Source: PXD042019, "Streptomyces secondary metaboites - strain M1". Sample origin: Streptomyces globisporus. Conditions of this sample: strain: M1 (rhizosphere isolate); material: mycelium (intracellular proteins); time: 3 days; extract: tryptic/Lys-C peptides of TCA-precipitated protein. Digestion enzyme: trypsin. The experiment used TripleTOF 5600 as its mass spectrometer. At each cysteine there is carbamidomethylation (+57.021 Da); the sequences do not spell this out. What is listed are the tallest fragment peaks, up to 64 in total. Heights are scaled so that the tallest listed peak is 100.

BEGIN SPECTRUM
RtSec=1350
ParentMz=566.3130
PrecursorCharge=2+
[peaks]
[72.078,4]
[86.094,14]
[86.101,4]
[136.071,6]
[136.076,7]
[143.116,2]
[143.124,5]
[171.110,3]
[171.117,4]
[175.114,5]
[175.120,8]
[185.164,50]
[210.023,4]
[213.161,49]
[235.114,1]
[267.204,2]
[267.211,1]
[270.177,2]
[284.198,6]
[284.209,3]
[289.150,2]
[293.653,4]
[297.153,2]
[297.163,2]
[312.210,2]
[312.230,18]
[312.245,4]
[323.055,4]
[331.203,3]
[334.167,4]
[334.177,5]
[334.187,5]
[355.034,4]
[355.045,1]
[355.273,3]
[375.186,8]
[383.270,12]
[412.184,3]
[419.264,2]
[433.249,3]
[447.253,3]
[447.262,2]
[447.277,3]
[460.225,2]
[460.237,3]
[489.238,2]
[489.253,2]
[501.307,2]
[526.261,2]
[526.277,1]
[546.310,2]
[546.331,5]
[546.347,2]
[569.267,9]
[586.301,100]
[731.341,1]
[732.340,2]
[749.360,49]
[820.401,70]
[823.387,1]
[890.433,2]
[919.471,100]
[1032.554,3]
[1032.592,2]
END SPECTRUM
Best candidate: VIVAYPAQDR
Estimated probability: 99%
PTMs: none | Calculated monoisotopic mass: 1130.6084 Da | Precursor mass error: +2.7 ppm | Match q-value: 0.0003 | Precursor neutral mass: 1130.611 Da
Explained peaks: {"175.120": "y1 +R", "489.238": "y4 +AQD", "586.301": "y5 +P", "293.653": "y5²⁺", "749.360": "y6 +Y", "375.186": "y6²⁺", "820.401": "y7 +A", "919.471": "y8 +V", "460.237": "y8²⁺", "1032.554": "y9 +I", "213.161": "b2 +VI", "312.230": "b3 +V", "383.270": "b4 +A", "546.331": "b5 +Y", "569.267": "y5-NH3", "732.340": "y6-NH3", "185.164": "a2", "355.273": "a4", "284.198": "internal-IVA", "334.177": "internal-VAY", "412.184": "internal-PAQD", "447.262": "internal-IVAY", "460.225": "internal-YPAQ", "136.076": "imm Y"}